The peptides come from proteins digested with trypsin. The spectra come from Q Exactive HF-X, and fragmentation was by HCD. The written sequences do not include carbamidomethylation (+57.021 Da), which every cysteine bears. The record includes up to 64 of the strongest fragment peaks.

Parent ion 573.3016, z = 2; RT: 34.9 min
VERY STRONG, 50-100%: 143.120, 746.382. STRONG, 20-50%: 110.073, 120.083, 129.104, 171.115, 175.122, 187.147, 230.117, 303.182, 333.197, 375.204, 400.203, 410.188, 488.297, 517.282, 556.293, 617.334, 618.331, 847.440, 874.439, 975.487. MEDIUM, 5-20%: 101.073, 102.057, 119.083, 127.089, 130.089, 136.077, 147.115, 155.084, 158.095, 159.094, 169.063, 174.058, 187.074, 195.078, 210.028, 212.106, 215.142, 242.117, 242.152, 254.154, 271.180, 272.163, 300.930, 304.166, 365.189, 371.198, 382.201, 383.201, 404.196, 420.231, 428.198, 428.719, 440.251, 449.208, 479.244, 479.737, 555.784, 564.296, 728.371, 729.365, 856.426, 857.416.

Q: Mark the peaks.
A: y6 746.382, a2 143.120, y1 175.122, y5 617.334, y7 874.439, b2 171.115, y3 375.204, y8 975.487, y7-NH3 857.416, p-H2O++ 564.296, y8-NH3++ 479.737, b3 272.163, b4-NH3 383.201, b3-H2O 254.154, y7-H2O++ 428.719, y8-H2O++ 479.244, imm Q 101.073, imm E 102.057, y6-H2O 728.371, y7-H2O 856.426, y2 304.166, y1-NH3 158.095

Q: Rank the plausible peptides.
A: GLTQEELAER [0.99]

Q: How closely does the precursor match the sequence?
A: Compared with the calculated m/z (573.2935), the error amounts to +14.2 ppm.

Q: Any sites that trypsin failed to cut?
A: Missed sites: 0.